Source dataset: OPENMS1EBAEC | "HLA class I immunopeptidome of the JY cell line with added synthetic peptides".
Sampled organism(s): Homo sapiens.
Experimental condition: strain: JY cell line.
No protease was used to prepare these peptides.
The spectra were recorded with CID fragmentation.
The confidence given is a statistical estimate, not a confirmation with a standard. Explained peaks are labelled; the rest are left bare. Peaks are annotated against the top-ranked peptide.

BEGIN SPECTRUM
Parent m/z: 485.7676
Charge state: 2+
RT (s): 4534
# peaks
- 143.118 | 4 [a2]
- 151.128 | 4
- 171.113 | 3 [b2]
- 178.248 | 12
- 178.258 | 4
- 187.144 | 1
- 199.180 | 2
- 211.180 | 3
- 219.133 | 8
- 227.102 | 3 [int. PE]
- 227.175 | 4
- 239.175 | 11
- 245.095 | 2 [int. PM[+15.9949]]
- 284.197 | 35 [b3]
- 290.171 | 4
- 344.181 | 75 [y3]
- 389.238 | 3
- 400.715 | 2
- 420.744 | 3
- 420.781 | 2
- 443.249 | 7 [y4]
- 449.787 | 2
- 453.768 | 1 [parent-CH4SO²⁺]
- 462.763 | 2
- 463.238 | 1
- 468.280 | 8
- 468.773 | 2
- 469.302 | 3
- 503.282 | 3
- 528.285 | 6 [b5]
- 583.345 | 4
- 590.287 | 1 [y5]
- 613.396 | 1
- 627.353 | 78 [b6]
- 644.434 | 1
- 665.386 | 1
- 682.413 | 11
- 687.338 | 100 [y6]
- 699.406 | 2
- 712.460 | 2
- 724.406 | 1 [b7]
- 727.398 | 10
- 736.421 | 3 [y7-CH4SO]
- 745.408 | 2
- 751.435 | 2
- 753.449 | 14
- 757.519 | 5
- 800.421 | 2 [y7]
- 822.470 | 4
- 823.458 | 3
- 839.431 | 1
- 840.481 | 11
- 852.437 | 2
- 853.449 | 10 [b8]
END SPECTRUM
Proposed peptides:
1) GILPM[+15.9949]VPEV: confident, 99%
Molecular formula: C44H75N9O13S
Error: +0.1 ppm
Protein: Double-stranded RNA-binding protein Staufen homolog 1 (STAU1, O95793)
Location: 416-424
Species: Homo sapiens
Order taken from the database: G1-I2
Probable second peptide in the scan: LLIENVASL (2+, m/z 486.29): 219.133 -> y2 | 227.175 -> b2 | 290.171 -> y3 | 389.238 -> y4 | 469.302 -> b4 | 503.282 -> y5 | 583.345 -> b5 | 682.413 -> b6 | 745.408 -> y7 | 753.449 -> b7 | 840.481 -> b8